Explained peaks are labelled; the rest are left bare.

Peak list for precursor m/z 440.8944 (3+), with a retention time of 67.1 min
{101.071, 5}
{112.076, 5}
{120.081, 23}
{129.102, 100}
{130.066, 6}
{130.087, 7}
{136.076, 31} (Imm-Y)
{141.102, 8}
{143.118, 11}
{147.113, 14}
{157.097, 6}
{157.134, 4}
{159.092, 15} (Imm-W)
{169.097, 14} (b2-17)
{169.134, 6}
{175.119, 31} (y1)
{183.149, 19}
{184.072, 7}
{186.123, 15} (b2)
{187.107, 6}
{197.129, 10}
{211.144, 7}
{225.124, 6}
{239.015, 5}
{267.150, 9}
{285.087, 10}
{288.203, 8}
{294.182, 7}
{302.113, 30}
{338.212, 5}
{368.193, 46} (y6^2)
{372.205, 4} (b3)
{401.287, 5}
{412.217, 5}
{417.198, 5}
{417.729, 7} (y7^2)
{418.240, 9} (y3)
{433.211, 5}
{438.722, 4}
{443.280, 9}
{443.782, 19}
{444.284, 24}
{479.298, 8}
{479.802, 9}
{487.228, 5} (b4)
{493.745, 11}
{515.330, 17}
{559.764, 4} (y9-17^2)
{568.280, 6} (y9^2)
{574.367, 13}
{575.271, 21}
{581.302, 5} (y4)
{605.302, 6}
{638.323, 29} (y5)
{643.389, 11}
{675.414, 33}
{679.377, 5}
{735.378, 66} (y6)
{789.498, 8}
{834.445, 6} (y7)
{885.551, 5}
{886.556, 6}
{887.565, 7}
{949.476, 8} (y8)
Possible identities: {"GKWDVPGYKDR": "99%"}
Chemical formula: C60H89N17O17
Precursor mass error: -0.7 ppm
Protein match: ATP synthase subunit d, mitochondrial (ATP7, P30902)
Protein's organism: Saccharomyces cerevisiae
Residues whose order the peaks leave open: G1-K2, K9-D10
Probably mixed in: M[Oxidation]TIAPITGTIKR (3+), giving 433.211 b4; 574.367 y5; 675.414 y6; 885.551 y8

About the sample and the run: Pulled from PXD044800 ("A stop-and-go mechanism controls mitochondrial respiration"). Species of origin: Saccharomyces cerevisiae. Conditions of this sample: material: mitochondria. The peptides come from proteins digested with trypsin. The data come from Orbitrap Exploris 480.